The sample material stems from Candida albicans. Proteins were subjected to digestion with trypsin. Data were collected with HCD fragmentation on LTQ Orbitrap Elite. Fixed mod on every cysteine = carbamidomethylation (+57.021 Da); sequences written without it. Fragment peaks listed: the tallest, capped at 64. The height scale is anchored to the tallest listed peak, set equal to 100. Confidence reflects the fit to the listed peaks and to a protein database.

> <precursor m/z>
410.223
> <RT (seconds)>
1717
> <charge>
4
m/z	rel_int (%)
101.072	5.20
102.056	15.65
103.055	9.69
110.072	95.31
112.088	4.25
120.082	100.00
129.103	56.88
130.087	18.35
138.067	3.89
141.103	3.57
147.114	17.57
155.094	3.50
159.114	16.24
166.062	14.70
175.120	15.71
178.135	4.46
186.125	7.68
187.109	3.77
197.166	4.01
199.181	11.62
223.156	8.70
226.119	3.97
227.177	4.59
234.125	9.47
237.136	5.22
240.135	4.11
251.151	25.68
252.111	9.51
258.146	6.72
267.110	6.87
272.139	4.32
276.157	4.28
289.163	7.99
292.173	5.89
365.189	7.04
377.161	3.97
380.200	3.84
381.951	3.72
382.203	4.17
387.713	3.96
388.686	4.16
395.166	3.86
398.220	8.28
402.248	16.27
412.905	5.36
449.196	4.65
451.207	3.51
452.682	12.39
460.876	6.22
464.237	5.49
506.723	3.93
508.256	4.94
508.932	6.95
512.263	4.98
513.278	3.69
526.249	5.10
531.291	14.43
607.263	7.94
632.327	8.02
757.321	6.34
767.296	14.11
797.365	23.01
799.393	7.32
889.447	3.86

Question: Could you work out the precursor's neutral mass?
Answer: Result 1636.863 Da; calc: (m/z − 1.00728) × 4.

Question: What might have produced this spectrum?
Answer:
* LHEQLKDDKELNR: 99%

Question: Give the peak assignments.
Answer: 101.072 [immonium Q], 102.056 [immonium E], 110.072 [immonium H], 112.088 [immonium R-17], 175.120 [y1], 223.156 [a2], 251.151 [b2], 272.139 [y2-17], 289.163 [y2], 381.951 [y12^4], 382.203 [y12^4+i], 387.713 [y6^2], 402.248 [y3], 508.256 [b4], 508.932 [y12^3], 513.278 [y4-18], 531.291 [y4], 889.447 [y7]